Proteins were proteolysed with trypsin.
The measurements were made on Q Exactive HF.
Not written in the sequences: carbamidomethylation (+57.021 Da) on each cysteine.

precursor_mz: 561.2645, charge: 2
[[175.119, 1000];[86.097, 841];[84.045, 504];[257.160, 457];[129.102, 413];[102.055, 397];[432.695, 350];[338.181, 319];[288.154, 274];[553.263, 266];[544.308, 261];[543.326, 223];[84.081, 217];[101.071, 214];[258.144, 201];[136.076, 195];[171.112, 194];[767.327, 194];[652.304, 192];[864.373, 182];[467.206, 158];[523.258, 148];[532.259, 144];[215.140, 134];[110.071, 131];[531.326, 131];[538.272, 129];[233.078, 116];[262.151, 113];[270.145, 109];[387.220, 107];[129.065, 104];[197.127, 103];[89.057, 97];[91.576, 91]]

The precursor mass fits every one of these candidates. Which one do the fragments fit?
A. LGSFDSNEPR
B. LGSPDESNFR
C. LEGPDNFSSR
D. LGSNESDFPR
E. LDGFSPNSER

B
Matched b and y ions per candidate: 5 for A, 8 for B, 2 for C, 5 for D and 1 for E.

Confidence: 99%
Fragment matches: y(1) 175.119, imm. L/I 86.097, imm. E-18 84.045, imm. E 102.055, y(7)^2 432.695, b(3) 258.144, b(2) 171.112, y(6) 767.327, y(5) 652.304, y(7) 864.373, y(8)-18^2 467.206, y(4) 523.258